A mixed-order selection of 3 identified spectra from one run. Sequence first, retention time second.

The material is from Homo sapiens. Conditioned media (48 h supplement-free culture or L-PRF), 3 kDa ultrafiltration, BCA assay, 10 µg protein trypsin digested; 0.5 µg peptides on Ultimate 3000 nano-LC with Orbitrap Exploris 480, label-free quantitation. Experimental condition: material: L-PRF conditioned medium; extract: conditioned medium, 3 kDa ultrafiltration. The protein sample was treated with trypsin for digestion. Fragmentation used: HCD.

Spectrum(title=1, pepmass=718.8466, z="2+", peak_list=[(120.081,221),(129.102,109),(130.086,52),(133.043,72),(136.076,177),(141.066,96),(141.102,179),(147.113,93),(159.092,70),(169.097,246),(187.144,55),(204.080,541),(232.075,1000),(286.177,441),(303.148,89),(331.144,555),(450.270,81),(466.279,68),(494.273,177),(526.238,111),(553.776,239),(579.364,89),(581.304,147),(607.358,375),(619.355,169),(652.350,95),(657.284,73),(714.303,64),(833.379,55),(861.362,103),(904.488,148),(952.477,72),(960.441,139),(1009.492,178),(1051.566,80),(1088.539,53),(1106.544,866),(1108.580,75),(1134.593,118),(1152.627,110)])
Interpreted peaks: 147.113 (y1 +K) | 450.270 (y4 +GFV) | 652.350 (y6 +AM) | 952.477 (y9 +GGW) | 1009.492 (y10 +G) | 1106.544 (y11 +P) | 553.776 (y11^2) | 232.075 (b2 +C[+57.0215]A) | 331.144 (b3 +V) | 129.102 (y1-H2O) | 130.086 (y1-NH3) | 133.043 (a1) | 204.080 (a2) | 303.148 (a3) | 526.238 (int PGGGWA) | 120.081 (immonium F) | 159.092 (immonium W)
Candidate: C[+57.0215]AVPGGGWAMGFVK
How sure: 99%
tR = 101.6 min

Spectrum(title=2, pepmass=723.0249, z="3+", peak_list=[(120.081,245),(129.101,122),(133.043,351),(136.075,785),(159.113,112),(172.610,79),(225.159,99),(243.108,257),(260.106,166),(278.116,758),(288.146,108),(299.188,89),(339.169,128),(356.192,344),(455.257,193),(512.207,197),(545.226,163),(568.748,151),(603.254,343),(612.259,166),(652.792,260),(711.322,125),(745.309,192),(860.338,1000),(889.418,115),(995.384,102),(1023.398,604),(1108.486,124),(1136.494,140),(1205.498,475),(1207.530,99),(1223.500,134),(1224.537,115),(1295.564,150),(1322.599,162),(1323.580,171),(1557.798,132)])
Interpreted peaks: 278.116 (y2 +C[+57.0215]V) | 288.146 (b2 +RM) | 545.226 (b4 +PC[+57.0215]) | 745.309 (b6 +AE) | 860.338 (b7 +D) | 1023.398 (b8 +Y) | 512.207 (b8^2) | 1136.494 (b9 +L) | 568.748 (b9^2) | 1223.500 (b10 +S) | 612.259 (b10^2) | 1322.599 (b11 +V) | 711.322 (b12^2 +V) | 260.106 (y2-H2O) | 1205.498 (b10-H2O) | 603.254 (b10-H2O^2) | 652.792 (b11-H2O^2) | 1108.486 (a9) | 243.108 (int NQ) | 356.192 (int LNQ) | 455.257 (int VLNQ) | 133.043 (immonium C(cam)) | 136.075 (immonium Y)
Candidate: RMPC[+57.0215]AEDYLSVVLNQLC[+57.0215]V
How sure: 90%
tR = 161.3 min

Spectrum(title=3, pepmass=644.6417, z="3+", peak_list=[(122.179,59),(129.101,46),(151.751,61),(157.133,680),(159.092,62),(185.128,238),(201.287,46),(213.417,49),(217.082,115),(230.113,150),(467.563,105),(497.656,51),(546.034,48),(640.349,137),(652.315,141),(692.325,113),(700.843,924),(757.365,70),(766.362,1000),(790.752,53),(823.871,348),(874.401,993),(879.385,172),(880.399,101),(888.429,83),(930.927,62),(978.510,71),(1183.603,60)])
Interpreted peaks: 230.113 (y3 +PGG) | 888.429 (y8) | 652.315 (y11^2 +QMR) | 700.843 (y12^2 +P) | 766.362 (y13^2 +M) | 823.871 (y14^2 +D) | 874.401 (y15^2 +T) | 185.128 (b2 +AL) | 692.325 (y12-NH3^2) | 157.133 (a2) | 217.082 (int TD)
Candidate: ALTDMPQMRMELERPGG
How sure: 99%
tR = 83.7 min